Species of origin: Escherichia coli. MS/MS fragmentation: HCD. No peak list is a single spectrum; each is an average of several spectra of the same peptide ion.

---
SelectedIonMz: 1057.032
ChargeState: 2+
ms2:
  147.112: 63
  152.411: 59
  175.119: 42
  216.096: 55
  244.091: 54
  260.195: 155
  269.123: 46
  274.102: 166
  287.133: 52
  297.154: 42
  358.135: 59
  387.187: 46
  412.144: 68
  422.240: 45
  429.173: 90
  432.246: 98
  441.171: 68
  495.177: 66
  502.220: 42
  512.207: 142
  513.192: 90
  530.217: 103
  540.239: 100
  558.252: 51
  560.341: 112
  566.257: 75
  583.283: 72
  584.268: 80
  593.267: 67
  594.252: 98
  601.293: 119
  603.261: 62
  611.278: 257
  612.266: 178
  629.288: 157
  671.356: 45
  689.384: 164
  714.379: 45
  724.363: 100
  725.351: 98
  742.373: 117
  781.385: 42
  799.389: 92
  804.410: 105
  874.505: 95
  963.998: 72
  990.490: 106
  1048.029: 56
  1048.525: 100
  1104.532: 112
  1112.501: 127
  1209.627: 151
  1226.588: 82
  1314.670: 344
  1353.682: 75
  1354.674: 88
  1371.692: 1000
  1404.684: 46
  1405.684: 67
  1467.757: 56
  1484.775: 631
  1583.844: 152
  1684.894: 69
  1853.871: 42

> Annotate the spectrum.
147.112 is y1 +K, 260.195 is y2 +L, 432.246 is y4 +GD, 560.341 is y5 +K, 689.384 is y6 +E, 804.410 is y7 +D, 990.490 is y8 +W, 1104.532 is y9 +N, 1314.670 is y11 +PL, 1371.692 is y12 +G, 1484.775 is y13 +I, 1583.844 is y14 +V, 1684.894 is y15 +T, 963.998 is y18^2+ +GAN, 244.091 is b3 +AN[Deamidated]G, 429.173 is b5 +AN, 530.217 is b6 +T, 629.288 is b7 +V, 742.373 is b8 +I, 799.389 is b9 +G, 1853.871 is b18, 1353.682 is y12-H2O, 1354.674 is y12-NH3, 1467.757 is y13-NH3, 412.144 is b5-NH3, 512.207 is b6-H2O, 513.192 is b6-NH3, 611.278 is b7-H2O, 612.266 is b7-NH3, 724.363 is b8-H2O, 725.351 is b8-NH3, 781.385 is b9-H2O, 216.096 is a3, 502.220 is a6, 601.293 is a7, 714.379 is a8, 1048.029 is precursor-H2O^2+, 1048.525 is precursor-NH3^2+, 269.123 is internal-ANT-H2O, 287.133 is internal-ANT, 358.135 is internal-N[Deamidated]GAN

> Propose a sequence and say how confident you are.
AN[Deamidated]GANTVIGPLNWDEKGDLK (99%)

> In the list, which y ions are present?
y1, y2, y4, y5, y6, y7, y8, y9, y11, y12, y13, y14, y15 and y18.

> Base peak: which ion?
m/z 1371.692 = y12; the last 12 residues (GPLNWDEKGDLK), charge 1+.

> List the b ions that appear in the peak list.
b3, b5, b6, b7, b8, b9 and b18.

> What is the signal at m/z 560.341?
For m/z 560.341, the assignment is y5: the last 5 residues (KGDLK), charge 1+.